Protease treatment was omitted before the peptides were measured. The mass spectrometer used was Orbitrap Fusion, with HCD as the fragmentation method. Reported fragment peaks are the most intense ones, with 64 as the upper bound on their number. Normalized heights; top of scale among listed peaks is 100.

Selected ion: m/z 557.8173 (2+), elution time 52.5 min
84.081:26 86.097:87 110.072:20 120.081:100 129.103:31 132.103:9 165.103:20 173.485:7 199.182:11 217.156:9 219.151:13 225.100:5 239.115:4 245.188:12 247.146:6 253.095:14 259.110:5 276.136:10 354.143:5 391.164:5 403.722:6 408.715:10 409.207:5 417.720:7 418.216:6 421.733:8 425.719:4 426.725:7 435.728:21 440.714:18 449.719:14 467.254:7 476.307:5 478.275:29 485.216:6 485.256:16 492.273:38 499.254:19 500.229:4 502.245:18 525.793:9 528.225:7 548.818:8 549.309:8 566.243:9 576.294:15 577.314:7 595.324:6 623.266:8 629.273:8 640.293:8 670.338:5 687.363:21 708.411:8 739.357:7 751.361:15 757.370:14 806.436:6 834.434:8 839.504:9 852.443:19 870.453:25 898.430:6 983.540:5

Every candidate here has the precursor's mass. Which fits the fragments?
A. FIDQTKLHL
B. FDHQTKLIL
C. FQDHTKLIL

C fits best. b and y ions that find a matching peak: 3 for A, 9 for B and 12 for C.

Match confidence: near certain
Marked peaks:
K-NH3 immonium 84.08
L/I immonium 86.10
H immonium 110.07
F immonium 120.08
y1 132.10
int. DH-CO 225.10
int. HT 239.12
y2 245.19
int. DH 253.10
b2-NH3 259.11
b2 276.14
int. DHT 354.14
b3 391.16
b7-H2O++ 426.73
b7++ 435.73
b8++ 492.27
a4 500.23
b4 528.23
prec-H2O++ 548.82
prec-NH3++ 549.31
b5 629.27
b6-H2O 739.36
b6 757.37
y7 839.50
b7-H2O 852.44
b7 870.45
b8 983.54
Likely interfering peptide: RM(ox)FDGKFVV/2 at m/z 557.79, with y2 217.16, b4 566.24, b5 623.27, b6 751.36, b7 898.43